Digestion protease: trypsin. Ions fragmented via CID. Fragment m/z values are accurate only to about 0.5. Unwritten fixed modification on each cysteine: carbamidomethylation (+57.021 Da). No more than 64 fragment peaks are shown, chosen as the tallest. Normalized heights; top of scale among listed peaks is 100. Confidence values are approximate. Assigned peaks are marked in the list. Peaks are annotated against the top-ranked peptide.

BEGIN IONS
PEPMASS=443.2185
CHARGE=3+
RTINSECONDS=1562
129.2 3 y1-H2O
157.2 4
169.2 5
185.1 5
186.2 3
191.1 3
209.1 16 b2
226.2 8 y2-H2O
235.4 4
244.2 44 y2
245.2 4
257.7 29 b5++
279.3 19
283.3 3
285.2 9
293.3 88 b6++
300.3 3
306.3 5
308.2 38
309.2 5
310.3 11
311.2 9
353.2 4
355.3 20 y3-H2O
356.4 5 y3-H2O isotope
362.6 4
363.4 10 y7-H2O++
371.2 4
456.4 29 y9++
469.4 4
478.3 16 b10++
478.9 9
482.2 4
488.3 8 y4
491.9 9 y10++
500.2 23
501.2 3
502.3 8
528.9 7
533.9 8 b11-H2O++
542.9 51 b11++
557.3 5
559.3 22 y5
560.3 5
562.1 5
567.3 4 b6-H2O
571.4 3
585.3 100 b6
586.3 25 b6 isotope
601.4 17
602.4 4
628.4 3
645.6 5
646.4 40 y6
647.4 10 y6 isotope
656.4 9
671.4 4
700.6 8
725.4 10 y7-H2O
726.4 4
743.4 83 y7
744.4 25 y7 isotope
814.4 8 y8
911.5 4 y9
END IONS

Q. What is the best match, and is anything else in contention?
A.
1) HAHAPAPSADEPK - 99%

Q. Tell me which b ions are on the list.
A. b2, b5, b6, b10 and b11.